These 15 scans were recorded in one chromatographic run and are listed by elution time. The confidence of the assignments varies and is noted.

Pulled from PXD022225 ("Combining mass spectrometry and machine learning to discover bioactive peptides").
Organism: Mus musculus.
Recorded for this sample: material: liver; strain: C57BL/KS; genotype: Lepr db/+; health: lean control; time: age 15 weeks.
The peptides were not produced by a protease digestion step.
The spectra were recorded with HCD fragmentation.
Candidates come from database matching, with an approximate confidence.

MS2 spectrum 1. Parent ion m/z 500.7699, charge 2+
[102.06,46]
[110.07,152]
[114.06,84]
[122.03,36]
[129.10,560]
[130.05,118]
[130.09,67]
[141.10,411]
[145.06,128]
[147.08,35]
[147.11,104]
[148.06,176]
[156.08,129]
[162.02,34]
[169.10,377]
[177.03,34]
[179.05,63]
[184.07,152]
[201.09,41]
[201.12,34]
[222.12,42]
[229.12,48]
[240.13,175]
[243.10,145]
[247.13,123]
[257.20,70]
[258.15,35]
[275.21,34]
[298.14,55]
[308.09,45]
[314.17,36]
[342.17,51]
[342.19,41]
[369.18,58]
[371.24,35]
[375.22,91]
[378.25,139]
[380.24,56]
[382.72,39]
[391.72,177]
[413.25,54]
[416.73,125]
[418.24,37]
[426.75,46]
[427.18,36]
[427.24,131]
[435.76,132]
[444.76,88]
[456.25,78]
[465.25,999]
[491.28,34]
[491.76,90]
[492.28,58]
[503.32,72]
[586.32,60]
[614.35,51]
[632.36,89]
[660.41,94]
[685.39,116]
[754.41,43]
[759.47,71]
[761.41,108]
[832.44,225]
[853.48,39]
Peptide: APAEEKKVE
Posterior probability: 99%
Calculated mass: 999.5237 Da; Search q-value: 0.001; Measured neutral mass: 999.525 Da; Residues whose order the peaks leave open: none
Peaks accounted for: 102.06 [imm E], 130.05 [y1-H2O], 141.10 [a2], 148.06 [y1], 169.10 [b2], 201.09 [internal AE], 222.12 [b3-H2O], 229.12 [y2-H2O], 240.13 [b3], 247.13 [y2], 257.20 [internal KK], 258.15 [internal EK], 298.14 [internal PAE], 369.18 [b4], 375.22 [y3], 416.73 [y7++], 418.24 [b8-H2O++], 427.18 [internal PAEE], 427.24 [b8++], 456.25 [y8-H2O++], 465.25 [y8++], 491.76 [precursor-H2O++], 503.32 [y4], 614.35 [y5-H2O], 632.36 [y5], 754.41 [b7], 761.41 [y6], 832.44 [y7], 853.48 [b8]

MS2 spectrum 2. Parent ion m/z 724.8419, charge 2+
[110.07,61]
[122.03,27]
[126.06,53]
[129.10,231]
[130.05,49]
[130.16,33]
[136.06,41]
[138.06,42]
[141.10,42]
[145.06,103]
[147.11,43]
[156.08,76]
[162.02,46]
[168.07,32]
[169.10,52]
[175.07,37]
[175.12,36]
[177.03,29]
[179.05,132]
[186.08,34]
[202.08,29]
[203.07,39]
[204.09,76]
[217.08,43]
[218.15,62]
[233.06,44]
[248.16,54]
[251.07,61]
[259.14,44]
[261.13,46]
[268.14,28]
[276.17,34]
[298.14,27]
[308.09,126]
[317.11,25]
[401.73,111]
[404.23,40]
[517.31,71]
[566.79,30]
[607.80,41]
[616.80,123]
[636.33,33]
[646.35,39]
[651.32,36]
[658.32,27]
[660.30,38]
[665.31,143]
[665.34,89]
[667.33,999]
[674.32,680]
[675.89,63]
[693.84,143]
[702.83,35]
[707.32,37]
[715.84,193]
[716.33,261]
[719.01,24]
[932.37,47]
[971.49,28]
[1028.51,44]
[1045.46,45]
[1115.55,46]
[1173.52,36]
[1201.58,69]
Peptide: DSNSGGEREIQRT
Posterior probability: 99%
Calculated mass: 1447.6651 Da; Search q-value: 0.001; Taxon: Mus musculus; Measured neutral mass: 1447.669 Da; Residues whose order the peaks leave open: S4-E7
Peaks accounted for: 145.06 [internal SG], 175.07 [a2], 202.08 [internal SN], 203.07 [b2], 259.14 [y2-NH3], 276.17 [y2], 317.11 [b3], 401.73 [y6++], 404.23 [y3], 517.31 [y4], 566.79 [y10++], 646.35 [y5], 658.32 [y12-H2O++], 665.31 [b12++], 667.33 [y12++], 715.84 [precursor-H2O++], 716.33 [precursor-NH3++], 932.37 [b9], 971.49 [y8-NH3], 1028.51 [y9-NH3], 1045.46 [b10], 1115.55 [y10-NH3], 1173.52 [b11]

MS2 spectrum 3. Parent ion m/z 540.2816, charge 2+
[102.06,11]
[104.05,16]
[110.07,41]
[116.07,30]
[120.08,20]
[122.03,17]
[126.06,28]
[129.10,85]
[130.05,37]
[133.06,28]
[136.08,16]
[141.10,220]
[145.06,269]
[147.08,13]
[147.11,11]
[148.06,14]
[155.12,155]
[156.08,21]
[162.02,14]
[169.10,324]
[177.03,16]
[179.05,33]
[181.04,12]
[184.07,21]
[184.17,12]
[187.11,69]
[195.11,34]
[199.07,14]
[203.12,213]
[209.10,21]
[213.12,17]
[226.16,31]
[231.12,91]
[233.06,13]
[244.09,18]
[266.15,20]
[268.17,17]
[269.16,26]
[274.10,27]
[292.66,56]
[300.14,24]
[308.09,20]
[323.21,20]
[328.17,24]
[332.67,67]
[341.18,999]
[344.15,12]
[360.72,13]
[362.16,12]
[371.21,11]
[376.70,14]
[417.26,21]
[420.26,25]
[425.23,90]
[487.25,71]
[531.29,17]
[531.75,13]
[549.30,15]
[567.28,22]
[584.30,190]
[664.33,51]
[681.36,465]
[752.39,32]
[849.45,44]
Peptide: VMPAPPPKEN
Posterior probability: 99%
Calculated mass: 1078.5481 Da; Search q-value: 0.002; Taxon: Mus musculus; Measured neutral mass: 1078.549 Da; Residues whose order the peaks leave open: V1-M2, P7-E9
Peaks accounted for: 102.06 [imm E], 104.05 [imm M], 133.06 [y1], 141.10 [internal PA-CO], 169.10 [internal PA], 195.11 [internal PP], 203.12 [a2], 226.16 [internal PK], 231.12 [b2], 244.09 [y2-H2O], 266.15 [internal PAP], 292.66 [y5++], 300.14 [internal MPA], 323.21 [internal PPK], 328.17 [b3], 332.67 [y6-NH3++], 341.18 [y6++], 376.70 [y7++], 420.26 [internal PPPK], 425.23 [y8++], 487.25 [y4], 549.30 [internal PPPKE], 567.28 [y5-NH3], 584.30 [y5], 664.33 [y6-NH3], 681.36 [y6], 752.39 [y7], 849.45 [y8]

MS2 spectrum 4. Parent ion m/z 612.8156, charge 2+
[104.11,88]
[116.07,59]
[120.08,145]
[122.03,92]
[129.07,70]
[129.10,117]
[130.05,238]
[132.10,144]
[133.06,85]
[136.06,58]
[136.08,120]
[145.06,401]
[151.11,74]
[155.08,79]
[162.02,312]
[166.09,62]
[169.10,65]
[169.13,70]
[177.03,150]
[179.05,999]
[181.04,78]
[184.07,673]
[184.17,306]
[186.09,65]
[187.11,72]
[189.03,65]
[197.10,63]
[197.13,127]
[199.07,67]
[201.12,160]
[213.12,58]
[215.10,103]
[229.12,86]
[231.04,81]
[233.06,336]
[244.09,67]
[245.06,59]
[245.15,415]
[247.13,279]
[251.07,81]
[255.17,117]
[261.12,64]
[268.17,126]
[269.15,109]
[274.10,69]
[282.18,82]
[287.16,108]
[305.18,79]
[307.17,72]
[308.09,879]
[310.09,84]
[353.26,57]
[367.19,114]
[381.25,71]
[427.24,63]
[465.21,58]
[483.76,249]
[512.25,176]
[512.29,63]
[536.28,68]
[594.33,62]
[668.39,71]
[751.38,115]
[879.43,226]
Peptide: VPAGPGGSQQVDL
Posterior probability: 90%
Calculated mass: 1223.6146 Da; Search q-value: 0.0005; Taxon: Mus musculus; Measured neutral mass: 1223.617 Da; Residues whose order the peaks leave open: V1-P2, G4-G7, S8-Q9
Peaks accounted for: 132.10 [y1], 169.13 [a2], 197.13 [b2], 229.12 [y2-H2O], 247.13 [y2], 268.17 [b3], 536.28 [b7], 751.38 [b9], 879.43 [b10]

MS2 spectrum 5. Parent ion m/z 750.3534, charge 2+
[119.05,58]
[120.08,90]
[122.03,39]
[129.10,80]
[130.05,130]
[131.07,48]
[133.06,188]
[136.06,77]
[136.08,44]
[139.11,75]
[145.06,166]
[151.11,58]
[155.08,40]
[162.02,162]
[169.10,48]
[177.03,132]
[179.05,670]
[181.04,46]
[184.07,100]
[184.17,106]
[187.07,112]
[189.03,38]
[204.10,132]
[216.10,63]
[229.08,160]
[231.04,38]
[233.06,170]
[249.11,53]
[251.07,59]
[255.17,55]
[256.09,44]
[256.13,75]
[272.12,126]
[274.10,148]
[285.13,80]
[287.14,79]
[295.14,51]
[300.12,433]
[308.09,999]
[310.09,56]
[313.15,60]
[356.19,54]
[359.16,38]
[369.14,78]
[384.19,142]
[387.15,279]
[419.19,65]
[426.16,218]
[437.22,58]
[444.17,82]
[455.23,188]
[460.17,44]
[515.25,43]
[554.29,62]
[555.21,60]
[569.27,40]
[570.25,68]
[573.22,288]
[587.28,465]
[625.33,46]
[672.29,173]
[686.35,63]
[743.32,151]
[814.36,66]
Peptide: [+42.0106]-ADASGEVAAVPASGAAN
Posterior probability: 99%
Calculated mass: 1498.6900 Da; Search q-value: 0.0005; Taxon: Mus musculus; Measured neutral mass: 1498.692 Da; Residues whose order the peaks leave open: A1-D2, P11-A12, S13-A15
Peaks accounted for: 133.06 [y1], 187.07 [y2-NH3], 204.10 [y2], 216.10 [internal ASG], 229.08 [b2], 256.09 [internal DAS-H2O], 256.13 [internal PAS], 272.12 [a3], 274.10 [internal DAS], 287.14 [internal ASGA], 300.12 [b3], 313.15 [internal PASG], 359.16 [a4], 369.14 [b4-H2O], 384.19 [internal PASGA], 387.15 [b4], 419.19 [y5], 426.16 [b5-H2O], 444.17 [b5], 455.23 [internal PASGAA], 555.21 [b6-H2O], 569.27 [y7-H2O], 570.25 [y7-NH3], 573.22 [b6], 587.28 [y7], 672.29 [b7], 686.35 [y8], 743.32 [b8], 814.36 [b9]

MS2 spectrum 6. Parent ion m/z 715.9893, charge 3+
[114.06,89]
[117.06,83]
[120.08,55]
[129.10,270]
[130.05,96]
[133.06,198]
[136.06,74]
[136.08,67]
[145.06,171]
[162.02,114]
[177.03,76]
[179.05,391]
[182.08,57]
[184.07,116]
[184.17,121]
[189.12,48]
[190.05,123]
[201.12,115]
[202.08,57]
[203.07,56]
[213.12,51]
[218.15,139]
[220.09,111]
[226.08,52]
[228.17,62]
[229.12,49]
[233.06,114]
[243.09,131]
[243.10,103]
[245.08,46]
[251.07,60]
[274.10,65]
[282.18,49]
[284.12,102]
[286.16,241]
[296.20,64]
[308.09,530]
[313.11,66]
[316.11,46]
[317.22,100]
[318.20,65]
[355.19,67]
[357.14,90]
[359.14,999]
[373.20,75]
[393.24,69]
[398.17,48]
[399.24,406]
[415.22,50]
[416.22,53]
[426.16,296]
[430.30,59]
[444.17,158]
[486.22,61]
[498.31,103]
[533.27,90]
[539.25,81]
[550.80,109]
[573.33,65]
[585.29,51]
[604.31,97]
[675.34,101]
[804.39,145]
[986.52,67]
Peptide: [+42.0106]-AENSLSDGGPADSVEAAKNASN
Posterior probability: 90%
Calculated mass: 2144.9458 Da; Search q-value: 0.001; Taxon: Mus musculus; Measured neutral mass: 2144.946 Da; Residues whose order the peaks leave open: L5-V14, K18-A20
Peaks accounted for: 114.06 [b1], 133.06 [y1], 202.08 [y2-H2O], 203.07 [y2-NH3], 220.09 [y2], 243.10 [b2], 274.10 [y3-NH3], 284.12 [internal PAD], 357.14 [b3], 426.16 [b4-H2O], 444.17 [b4], 533.27 [y5], 539.25 [b5-H2O], 604.31 [y6], 675.34 [y7], 804.39 [y8]

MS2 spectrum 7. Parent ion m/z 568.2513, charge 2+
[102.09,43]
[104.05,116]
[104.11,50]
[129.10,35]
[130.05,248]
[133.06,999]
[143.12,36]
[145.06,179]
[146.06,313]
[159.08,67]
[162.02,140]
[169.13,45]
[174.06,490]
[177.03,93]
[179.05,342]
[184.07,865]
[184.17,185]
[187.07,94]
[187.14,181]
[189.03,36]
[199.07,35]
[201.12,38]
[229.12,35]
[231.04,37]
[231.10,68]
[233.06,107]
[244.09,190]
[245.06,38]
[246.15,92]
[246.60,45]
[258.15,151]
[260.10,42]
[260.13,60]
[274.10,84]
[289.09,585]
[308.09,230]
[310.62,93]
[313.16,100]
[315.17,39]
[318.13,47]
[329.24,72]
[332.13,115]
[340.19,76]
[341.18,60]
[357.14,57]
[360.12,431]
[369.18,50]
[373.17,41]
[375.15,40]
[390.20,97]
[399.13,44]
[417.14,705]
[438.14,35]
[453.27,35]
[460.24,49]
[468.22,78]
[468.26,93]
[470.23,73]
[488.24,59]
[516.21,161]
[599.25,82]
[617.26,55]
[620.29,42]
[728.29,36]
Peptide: [+42.0106]-MDAGVTESGLN
Posterior probability: 99%
Calculated mass: 1134.4863 Da; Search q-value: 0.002; Taxon: Mus musculus; Measured neutral mass: 1134.488 Da; Residues whose order the peaks leave open: S8-G9
Peaks accounted for: 104.05 [imm M], 133.06 [y1], 145.06 [internal SG], 146.06 [a1], 159.08 [internal DA-CO], 174.06 [b1], 187.07 [internal DA], 201.12 [internal VT], 229.12 [y2-NH3], 231.10 [internal TE], 244.09 [internal DAG], 246.15 [y2], 258.15 [internal GVT], 274.10 [internal ESG], 289.09 [b2], 318.13 [internal TES], 332.13 [a3], 360.12 [b3], 373.17 [y4-NH3], 375.15 [internal TESG], 390.20 [y4], 399.13 [b4-H2O], 417.14 [b4], 516.21 [b5], 599.25 [b6-H2O], 617.26 [b6], 620.29 [y6], 728.29 [b7-H2O]

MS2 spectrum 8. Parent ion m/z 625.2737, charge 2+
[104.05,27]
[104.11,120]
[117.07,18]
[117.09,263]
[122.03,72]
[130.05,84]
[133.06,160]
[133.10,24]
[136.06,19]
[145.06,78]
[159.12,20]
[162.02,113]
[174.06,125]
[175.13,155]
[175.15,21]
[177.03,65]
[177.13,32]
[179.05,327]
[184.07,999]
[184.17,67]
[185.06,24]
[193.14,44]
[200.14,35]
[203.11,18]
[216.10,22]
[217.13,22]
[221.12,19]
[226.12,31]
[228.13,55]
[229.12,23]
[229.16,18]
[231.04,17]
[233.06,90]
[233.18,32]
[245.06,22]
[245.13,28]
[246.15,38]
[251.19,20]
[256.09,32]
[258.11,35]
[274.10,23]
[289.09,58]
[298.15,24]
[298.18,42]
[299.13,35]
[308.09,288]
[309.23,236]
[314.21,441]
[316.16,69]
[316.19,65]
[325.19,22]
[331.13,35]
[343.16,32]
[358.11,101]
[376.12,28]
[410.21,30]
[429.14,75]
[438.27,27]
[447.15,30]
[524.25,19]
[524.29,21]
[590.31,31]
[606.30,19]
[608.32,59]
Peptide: [+42.0106]-MDSASQDINLN
Posterior probability: 90%
Calculated mass: 1248.5292 Da; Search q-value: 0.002; Taxon: Mus musculus; Measured neutral mass: 1248.533 Da; Residues whose order the peaks leave open: S5-N9
Peaks accounted for: 104.05 [imm M], 133.06 [y1], 174.06 [b1], 228.13 [y2-H2O], 229.12 [y2-NH3], 246.15 [y2], 289.09 [b2], 343.16 [y3-NH3], 358.11 [b3-H2O], 376.12 [b3], 429.14 [b4-H2O], 447.15 [b4]

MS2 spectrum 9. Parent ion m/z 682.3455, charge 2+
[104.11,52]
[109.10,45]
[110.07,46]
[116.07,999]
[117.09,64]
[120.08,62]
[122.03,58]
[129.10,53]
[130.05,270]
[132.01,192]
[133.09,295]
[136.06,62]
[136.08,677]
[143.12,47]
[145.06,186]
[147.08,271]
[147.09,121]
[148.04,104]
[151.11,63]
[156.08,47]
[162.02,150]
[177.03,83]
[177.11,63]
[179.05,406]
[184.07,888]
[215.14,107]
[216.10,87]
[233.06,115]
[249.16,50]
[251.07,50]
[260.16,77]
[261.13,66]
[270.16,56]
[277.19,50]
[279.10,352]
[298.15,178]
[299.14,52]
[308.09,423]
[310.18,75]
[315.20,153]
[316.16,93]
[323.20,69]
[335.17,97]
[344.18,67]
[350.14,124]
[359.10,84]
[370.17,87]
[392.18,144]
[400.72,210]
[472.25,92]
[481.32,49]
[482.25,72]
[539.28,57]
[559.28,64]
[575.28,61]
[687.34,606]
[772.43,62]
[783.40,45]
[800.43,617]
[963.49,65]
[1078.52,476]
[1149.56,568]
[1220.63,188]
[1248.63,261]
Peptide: [+42.0106]-ARTTSQLYDAVP
Posterior probability: 99%
Calculated mass: 1362.6779 Da; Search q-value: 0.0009; Taxon: Mus musculus; Measured neutral mass: 1362.676 Da; Residues whose order the peaks leave open: A1-R2
Peaks accounted for: 116.07 [y1], 136.08 [imm Y], 215.14 [y2], 216.10 [internal SQ], 270.16 [b2], 279.10 [internal YD], 335.17 [b6-H2O++], 344.18 [b6++], 350.14 [internal YDA], 392.18 [internal LYD], 400.72 [b7++], 472.25 [b4], 482.25 [b8++], 559.28 [b5], 575.28 [b10++], 687.34 [b6], 772.43 [a7], 783.40 [b7-NH3], 800.43 [b7], 963.49 [b8], 1078.52 [b9], 1149.56 [b10], 1220.63 [a11], 1248.63 [b11]

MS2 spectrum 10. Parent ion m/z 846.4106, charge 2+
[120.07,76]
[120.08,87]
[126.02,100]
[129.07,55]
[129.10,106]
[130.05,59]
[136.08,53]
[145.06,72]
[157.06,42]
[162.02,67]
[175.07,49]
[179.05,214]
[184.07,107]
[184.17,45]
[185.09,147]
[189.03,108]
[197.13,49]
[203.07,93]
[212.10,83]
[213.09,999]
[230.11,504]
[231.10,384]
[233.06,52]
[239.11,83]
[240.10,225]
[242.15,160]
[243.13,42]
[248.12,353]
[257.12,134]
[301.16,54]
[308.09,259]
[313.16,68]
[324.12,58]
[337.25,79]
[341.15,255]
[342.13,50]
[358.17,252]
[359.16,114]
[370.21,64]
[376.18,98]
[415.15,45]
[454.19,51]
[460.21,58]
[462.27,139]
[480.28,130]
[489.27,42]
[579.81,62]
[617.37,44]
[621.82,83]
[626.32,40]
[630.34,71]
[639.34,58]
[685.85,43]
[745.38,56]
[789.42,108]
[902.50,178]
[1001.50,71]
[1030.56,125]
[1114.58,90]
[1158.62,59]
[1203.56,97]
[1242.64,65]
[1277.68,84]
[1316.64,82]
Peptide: SDPDPSTKDFLLQQT
Posterior probability: 90%
Calculated mass: 1690.8050 Da; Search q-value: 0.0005; Taxon: Mus musculus; Measured neutral mass: 1690.807 Da; Residues whose order the peaks leave open: S1-D2, P3-D4, P5-L11
Peaks accounted for: 120.07 [y1], 120.08 [imm F], 175.07 [a2], 203.07 [b2], 230.11 [y2-H2O], 231.10 [y2-NH3], 248.12 [y2], 358.17 [y3-H2O], 359.16 [y3-NH3], 370.21 [internal LQQ], 376.18 [y3], 415.15 [b4], 489.27 [y4], 626.32 [internal PDPSTK], 630.34 [y11-H2O++], 639.34 [y11++], 745.38 [y13++], 1203.56 [b11], 1277.68 [y11], 1316.64 [b12]

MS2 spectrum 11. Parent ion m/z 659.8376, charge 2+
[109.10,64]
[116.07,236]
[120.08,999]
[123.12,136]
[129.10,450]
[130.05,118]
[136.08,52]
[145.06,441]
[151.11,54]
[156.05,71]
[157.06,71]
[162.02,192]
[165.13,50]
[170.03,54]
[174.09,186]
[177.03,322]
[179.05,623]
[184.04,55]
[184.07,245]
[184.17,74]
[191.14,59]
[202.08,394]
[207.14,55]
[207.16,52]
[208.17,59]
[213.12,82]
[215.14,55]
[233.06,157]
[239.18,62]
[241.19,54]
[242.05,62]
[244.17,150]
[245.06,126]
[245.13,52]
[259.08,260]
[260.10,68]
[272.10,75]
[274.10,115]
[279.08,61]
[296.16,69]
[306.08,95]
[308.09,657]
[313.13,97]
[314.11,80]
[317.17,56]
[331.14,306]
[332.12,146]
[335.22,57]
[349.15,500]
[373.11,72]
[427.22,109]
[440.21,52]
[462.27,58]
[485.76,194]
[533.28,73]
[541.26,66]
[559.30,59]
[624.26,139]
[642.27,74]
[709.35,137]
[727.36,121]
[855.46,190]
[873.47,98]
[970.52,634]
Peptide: NSFPSLENSVKP
Posterior probability: 90%
Calculated mass: 1317.6565 Da; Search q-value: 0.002; Taxon: Mus musculus; Measured neutral mass: 1317.661 Da; Residues whose order the peaks leave open: N1-S2, S5-V10
Peaks accounted for: 116.07 [y1], 120.08 [imm F], 174.09 [a2], 184.07 [b2-H2O], 202.08 [b2], 244.17 [y2], 245.13 [internal FP], 331.14 [b3-H2O], 332.12 [b3-NH3], 349.15 [b3], 427.22 [internal PSLE], 485.76 [y9++], 541.26 [internal PSLEN], 559.30 [y10++], 855.46 [y8-H2O], 873.47 [y8], 970.52 [y9]

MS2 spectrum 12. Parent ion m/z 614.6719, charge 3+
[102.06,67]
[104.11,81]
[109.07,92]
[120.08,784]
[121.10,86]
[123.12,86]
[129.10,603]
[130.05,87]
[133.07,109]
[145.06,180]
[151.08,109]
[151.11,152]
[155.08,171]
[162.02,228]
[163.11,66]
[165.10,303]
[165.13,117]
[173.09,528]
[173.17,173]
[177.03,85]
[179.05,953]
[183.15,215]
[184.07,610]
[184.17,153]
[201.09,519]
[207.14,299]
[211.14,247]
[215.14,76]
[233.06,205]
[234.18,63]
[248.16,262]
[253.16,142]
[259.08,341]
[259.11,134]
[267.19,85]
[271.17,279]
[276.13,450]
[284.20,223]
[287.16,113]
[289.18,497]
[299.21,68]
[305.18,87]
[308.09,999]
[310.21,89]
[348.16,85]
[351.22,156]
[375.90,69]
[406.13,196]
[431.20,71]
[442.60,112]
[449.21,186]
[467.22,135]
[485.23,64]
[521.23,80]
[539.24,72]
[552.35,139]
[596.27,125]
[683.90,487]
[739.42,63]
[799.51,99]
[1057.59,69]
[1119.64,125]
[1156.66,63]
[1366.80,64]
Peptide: AEFQPLVEEPKNLVKT
Posterior probability: 90%
Calculated mass: 1840.9935 Da; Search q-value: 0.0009; Taxon: Mus musculus; Measured neutral mass: 1840.994 Da; Residues whose order the peaks leave open: A1-E2, P5-L6, P10-V14, K15-T16
Peaks accounted for: 102.06 [y1-H2O], 120.08 [imm F], 173.09 [a2], 201.09 [b2], 248.16 [y2], 310.21 [internal PLV], 348.16 [b3], 552.35 [internal PKNLV], 683.90 [y12++], 739.42 [y13-NH3++], 799.51 [y7], 1057.59 [y9], 1156.66 [y10], 1366.80 [y12]

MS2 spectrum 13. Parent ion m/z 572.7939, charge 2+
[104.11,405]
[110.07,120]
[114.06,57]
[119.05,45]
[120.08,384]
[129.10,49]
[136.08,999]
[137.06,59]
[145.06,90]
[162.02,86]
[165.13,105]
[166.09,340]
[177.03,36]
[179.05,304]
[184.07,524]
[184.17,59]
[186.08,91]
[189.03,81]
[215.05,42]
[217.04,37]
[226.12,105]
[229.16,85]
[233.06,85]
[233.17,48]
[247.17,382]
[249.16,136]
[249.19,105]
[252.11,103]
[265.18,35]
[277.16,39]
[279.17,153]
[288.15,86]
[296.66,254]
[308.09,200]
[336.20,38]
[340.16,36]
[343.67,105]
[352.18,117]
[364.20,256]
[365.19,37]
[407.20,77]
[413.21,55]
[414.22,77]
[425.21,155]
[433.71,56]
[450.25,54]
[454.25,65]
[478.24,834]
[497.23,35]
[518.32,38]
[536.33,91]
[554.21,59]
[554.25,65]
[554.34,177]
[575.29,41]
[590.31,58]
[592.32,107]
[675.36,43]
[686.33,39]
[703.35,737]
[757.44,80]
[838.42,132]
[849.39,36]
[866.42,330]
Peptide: [+42.0106]-ALHNPQYIF
Posterior probability: 99%
Calculated mass: 1143.5713 Da; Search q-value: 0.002; Taxon: Mus musculus; Measured neutral mass: 1143.573 Da; Residues whose order the peaks leave open: L2-H3
Peaks accounted for: 110.07 [imm H], 114.06 [b1], 120.08 [imm F], 136.08 [imm Y], 166.09 [y1], 226.12 [internal PQ], 249.16 [internal YI-CO], 252.11 [internal HN], 277.16 [internal YI], 279.17 [y2], 288.15 [b5++], 336.20 [a3], 340.16 [internal NPQ], 343.67 [b6-NH3++], 352.18 [b6++], 364.20 [b3], 365.19 [internal LHN], 433.71 [b7++], 450.25 [a4], 478.24 [b4], 575.29 [b5], 675.36 [a6], 686.33 [b6-NH3], 703.35 [b6], 838.42 [a7], 849.39 [b7-NH3], 866.42 [b7]

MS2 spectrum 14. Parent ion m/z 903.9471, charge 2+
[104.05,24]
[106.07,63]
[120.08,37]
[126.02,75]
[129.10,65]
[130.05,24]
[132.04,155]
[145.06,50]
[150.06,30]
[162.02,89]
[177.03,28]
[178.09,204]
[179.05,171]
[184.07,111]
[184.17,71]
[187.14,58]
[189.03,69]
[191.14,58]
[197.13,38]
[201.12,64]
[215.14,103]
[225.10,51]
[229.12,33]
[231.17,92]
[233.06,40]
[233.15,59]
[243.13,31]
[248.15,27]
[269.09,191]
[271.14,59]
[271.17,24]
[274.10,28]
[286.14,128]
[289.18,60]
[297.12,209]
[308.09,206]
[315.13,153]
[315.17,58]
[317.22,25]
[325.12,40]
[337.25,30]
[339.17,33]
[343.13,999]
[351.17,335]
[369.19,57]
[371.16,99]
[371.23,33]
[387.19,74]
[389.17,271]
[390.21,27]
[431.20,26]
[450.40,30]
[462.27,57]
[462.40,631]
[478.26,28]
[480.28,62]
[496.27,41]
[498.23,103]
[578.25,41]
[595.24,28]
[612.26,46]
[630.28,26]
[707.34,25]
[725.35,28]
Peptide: ELNGDTITNTMTLGDIV
Posterior probability: 60%
Measured neutral mass: 1805.880 Da
Peaks accounted for: 104.05 [imm M], 215.14 [a2], 231.17 [y2], 243.13 [b2], 339.17 [b3-H2O], 612.26 [b6-H2O], 630.28 [b6], 725.35 [b7-H2O]

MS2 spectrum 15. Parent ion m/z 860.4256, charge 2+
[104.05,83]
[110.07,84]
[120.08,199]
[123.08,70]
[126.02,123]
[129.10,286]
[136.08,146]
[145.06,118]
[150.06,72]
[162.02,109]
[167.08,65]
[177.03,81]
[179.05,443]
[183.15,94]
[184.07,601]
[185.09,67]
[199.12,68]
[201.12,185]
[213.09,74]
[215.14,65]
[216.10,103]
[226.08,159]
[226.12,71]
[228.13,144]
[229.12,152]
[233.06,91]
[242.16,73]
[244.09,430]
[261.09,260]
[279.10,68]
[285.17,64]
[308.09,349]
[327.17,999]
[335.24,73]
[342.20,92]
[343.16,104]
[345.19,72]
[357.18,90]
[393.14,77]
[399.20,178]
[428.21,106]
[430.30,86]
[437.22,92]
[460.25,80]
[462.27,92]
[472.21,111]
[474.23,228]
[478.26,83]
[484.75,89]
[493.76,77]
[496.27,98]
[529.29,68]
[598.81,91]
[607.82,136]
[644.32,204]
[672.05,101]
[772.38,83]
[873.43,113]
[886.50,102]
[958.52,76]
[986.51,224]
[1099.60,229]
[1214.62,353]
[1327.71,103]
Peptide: QRMLDQTLLDLNEM
Posterior probability: 95%
Calculated mass: 1718.8331 Da; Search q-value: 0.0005; Taxon: Mus musculus; Measured neutral mass: 1718.837 Da; Residues whose order the peaks leave open: Q1-R2, M3-L4
Peaks accounted for: 104.05 [imm M], 150.06 [y1], 261.09 [y2-H2O], 279.10 [y2], 285.17 [b2], 342.20 [internal LLD], 343.16 [internal DLN], 357.18 [internal LDQ], 393.14 [y3], 428.21 [b7-H2O++], 437.22 [b7++], 472.21 [internal DLNE], 484.75 [b8-H2O++], 493.76 [b8++], 529.29 [b4], 598.81 [b10-H2O++], 607.82 [b10++], 644.32 [b5], 772.38 [b6], 873.43 [b7], 958.52 [a8], 986.51 [b8], 1099.60 [b9], 1214.62 [b10], 1327.71 [b11]